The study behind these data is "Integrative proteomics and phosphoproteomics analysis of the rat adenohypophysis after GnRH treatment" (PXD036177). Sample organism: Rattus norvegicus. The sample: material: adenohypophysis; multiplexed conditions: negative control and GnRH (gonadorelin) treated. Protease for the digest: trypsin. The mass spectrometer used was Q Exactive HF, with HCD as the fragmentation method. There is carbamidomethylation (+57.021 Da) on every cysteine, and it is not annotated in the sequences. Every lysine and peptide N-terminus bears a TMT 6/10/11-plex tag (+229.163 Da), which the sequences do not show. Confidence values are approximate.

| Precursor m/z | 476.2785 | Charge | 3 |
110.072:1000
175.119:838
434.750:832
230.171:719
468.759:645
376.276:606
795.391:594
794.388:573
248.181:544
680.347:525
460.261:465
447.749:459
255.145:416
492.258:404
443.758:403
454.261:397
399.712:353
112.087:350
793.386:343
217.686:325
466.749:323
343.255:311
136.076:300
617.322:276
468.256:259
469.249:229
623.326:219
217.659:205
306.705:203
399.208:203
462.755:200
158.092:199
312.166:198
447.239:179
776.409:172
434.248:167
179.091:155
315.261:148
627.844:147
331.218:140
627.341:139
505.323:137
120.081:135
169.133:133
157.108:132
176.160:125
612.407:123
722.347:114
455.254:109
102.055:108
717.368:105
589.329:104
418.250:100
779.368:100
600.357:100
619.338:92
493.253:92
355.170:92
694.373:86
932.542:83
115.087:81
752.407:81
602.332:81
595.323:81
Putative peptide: SHYPTHVK [0.75]; something else [0.25]
Neutral mass: 1425.814 Da
Labelled peaks: imm(H) (110.072), imm(Y) (136.076), intact tag (230.171), y3^2 (306.705), y1 (376.276), b5-H2O^2 (399.208), b2 (454.261), a3 (589.329), y3 (612.407), b3 (617.322)